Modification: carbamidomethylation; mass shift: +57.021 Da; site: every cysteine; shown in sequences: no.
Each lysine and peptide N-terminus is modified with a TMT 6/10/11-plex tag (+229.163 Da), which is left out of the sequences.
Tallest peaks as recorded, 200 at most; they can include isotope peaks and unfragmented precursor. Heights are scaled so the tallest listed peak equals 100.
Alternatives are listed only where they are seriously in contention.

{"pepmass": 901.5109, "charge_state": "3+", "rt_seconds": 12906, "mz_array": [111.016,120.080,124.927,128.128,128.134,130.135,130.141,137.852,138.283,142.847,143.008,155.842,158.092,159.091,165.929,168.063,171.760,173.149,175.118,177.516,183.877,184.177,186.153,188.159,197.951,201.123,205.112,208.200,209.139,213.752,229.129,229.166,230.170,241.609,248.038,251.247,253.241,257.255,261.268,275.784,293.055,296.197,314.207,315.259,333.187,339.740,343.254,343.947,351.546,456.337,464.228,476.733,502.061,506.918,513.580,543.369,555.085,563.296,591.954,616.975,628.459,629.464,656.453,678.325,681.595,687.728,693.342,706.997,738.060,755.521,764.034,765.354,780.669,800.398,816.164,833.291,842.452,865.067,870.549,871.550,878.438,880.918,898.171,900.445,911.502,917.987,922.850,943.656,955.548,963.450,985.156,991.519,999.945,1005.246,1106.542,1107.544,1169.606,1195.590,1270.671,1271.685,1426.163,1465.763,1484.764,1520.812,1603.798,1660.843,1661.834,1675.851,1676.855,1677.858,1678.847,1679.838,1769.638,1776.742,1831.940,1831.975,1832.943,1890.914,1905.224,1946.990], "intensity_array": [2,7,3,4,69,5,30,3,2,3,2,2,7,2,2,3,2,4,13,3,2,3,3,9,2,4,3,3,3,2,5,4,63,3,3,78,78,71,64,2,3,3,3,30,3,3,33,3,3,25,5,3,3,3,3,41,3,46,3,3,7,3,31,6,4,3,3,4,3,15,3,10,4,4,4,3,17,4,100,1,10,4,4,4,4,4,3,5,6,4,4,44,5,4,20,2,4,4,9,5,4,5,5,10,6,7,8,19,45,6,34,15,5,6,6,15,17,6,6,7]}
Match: ILSIVDPNTGKDIISDVMSAR, probability 0.99
Mods: only the fixed ones; Formula: C112[13C]8H206N28[15N]2O37S; Monoisotopic mass: 2701.5090 Da; Precursor error: +0.7 ppm; Matched intensity: 46%; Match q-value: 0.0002; Neutral mass: 2701.511 Da
Peak identities: 128.128: reporter ion, 128.134: reporter ion, 130.135: reporter ion, 130.141: reporter ion, 158.092: y_1-NH3, 175.118: y_1, 229.129: y_2-NH3, 230.170: tag ion, 296.197: LSI-H2O internal, 314.207: LSI internal, 315.259: a_1, 333.187: y_3, 343.254: b_1, 456.337: b_2, 464.228: y_4, 543.369: b_3, 563.296: y_5, 628.459: a_4, 629.464: a_4 M+1, 656.453: b_4, 678.325: y_6, 755.521: b_5, 765.354: y_7, 842.452: PNTGKD internal, 870.549: b_6, 871.550: b_6 M+1, 878.438: y_8, 991.519: y_9, 1106.542: y_10, 1107.544: y_10 M+1

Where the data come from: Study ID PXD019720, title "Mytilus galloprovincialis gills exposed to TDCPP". Source species: Mytilus galloprovincialis. Digestion protease: trypsin. Instrument used: LTQ Orbitrap Elite.